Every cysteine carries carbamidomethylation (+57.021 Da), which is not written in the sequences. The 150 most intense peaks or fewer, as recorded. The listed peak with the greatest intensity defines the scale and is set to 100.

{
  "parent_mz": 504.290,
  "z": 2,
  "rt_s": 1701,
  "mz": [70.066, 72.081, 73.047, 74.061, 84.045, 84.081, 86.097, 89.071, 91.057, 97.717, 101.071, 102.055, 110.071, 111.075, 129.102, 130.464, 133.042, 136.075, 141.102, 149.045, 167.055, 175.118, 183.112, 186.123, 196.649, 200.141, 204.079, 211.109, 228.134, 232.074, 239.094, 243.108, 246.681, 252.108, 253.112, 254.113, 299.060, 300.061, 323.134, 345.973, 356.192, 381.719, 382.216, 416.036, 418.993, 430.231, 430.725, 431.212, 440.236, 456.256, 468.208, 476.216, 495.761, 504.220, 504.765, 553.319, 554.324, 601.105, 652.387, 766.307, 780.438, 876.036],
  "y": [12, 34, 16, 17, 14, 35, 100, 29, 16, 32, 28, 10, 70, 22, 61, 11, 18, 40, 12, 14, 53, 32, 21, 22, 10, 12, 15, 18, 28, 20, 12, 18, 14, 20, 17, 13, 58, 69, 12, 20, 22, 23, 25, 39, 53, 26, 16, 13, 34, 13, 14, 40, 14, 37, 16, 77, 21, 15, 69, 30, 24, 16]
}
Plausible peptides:
* LNQVIQHR (prob. 0.98)
Chemical formula: C43H74N16O12; Theoretical neutral mass: 1006.5672 Da; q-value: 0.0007; Measured neutral mass: 1006.565 Da
Assigned peaks: 86.10 -> immonium L/I | 553.32 -> y_4 | 110.07 -> immonium H | 652.39 -> y_5 | 440.24 -> y_3 | 72.08 -> immonium V | 175.12 -> y_1 | 228.13 -> b_2 | 101.07 -> immonium Q | 382.22 -> y_6-NH3^2+ | 780.44 -> y_6 | 356.19 -> b_3 | 554.32 -> y_4 isotope | 211.11 -> b_2-NH3 | 84.05 -> immonium Q-NH3 | 200.14 -> a_2

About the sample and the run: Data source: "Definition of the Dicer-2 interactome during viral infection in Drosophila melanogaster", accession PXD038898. The sample was sourced from Drosophila melanogaster. The sample: material: whole adult flies; extract: anti-GFP immunoprecipitate. The digest was prepared with trypsin. The data come from Q Exactive.